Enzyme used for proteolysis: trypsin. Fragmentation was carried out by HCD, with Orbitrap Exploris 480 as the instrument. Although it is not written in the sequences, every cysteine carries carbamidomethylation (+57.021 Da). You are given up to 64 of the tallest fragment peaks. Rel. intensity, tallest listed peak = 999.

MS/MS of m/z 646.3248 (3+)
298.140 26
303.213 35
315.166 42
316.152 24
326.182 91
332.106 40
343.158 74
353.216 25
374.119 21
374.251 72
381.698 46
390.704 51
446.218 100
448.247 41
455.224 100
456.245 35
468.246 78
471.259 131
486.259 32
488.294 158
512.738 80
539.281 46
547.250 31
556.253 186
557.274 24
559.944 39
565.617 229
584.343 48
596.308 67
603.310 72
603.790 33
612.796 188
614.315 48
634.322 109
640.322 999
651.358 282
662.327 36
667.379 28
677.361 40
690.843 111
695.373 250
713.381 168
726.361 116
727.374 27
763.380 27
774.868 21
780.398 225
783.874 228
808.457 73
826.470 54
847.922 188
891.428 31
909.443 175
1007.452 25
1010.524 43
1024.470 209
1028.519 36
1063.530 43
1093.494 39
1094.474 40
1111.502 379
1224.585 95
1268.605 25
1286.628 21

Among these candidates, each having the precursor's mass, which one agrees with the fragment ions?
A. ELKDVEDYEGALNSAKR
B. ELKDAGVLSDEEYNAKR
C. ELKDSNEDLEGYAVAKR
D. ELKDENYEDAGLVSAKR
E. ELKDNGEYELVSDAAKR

Chosen: B (ELKDAGVLSDEEYNAKR). Totals of matched b and y ions: 6 for A, 25 for B, 6 for C, 6 for D and 6 for E.

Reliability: 0.99
Matched peaks: y2 = 303.213; y3 = 374.251; y4 = 488.294; y5 = 651.358; y5^2 = 326.182; y6 = 780.398; y6^2 = 390.704; y7 = 909.443; y7^2 = 455.224; y8 = 1024.470; y8^2 = 512.738; y9 = 1111.502; y9^2 = 556.253; y10 = 1224.585; y10^2 = 612.796; y11^2 = 662.327; y12^2 = 690.843; y13^2 = 726.361; y14^2 = 783.874; y15^2 = 847.922; y15^3 = 565.617; y16^3 = 603.310; b4 = 486.259; b6 = 614.315; b7 = 713.381; b8 = 826.470; b10 = 1028.519; y6-NH3 = 763.380; y6-H2O^2 = 381.698; y7-H2O = 891.428; y7-H2O^2 = 446.218; y8-NH3 = 1007.452; y9-H2O = 1093.494; y9-NH3 = 1094.474; y9-H2O^2 = 547.250; y10-H2O^2 = 603.790; y14-H2O^2 = 774.868; b3-H2O = 353.216; b4-H2O = 468.246; b5-H2O = 539.281; b6-H2O = 596.308; b7-H2O = 695.373; b8-H2O = 808.457; b9-H2O^2 = 448.247; b10-H2O = 1010.524; b12-H2O = 1268.605; p-H2O^3 = 640.322; int LSD-H2O = 298.140; int KDA = 315.166; int LSD = 316.152; int SDE = 332.106; int DEE = 374.119